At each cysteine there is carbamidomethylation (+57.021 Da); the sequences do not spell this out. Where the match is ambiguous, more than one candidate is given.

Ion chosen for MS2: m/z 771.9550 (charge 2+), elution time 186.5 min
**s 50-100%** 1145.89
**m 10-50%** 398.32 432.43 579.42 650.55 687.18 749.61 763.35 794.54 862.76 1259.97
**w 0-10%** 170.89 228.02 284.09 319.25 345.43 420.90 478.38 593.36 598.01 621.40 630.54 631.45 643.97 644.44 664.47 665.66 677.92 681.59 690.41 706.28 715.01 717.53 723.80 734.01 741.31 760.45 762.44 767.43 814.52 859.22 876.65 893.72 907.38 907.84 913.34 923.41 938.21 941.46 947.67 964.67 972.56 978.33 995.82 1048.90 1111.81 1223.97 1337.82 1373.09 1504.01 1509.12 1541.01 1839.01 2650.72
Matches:
1. AVLNPDALVAFLTAK	very strong
Modifications: none | Formula: C72H119N17O20 | Calculated mass: 1541.8817 Da | Precursor error: +8.9 ppm | Share of listed intensity explained: 69% | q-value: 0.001 | Protein's organism: Desulfonema limicola | Neutral mass: 1541.895 Da | Order not fixed by the main ion series: A1-V2, D6-A7, T13-K15
Marked peaks: b3 = 284.09, y3 = 319.25, b4 = 398.32, y4 = 432.43, b5-NH3 = 478.38, y5 = 579.42, b6-NH3 = 593.36, y12++ = 630.54, y6 = 650.55, b7-NH3 = 664.47, y13-H2O++ = 677.92, b7 = 681.59, y13++ = 687.18, y7 = 749.61, p-H2O++ = 763.35, b8 = 794.54, y8 = 862.76, b9-NH3 = 876.65, b9 = 893.72, b10-NH3 = 947.67, b10 = 964.67, y10 = 1048.90, b11 = 1111.81, y11 = 1145.89, y12 = 1259.97, y13 = 1373.09

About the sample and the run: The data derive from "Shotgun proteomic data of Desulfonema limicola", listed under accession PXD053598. Organism: Desulfonema limicola str. Jadebusen. Conditions of this sample: strain: Jadebusen; material: cells; extract: whole-cell urea/thiourea lysate, tryptic in-solution digest (shotgun). Protease used: trypsin. The measurements were made on Bruker Daltonics amaZon series. Fragment masses are of low resolution, good to about 0.5 m/z.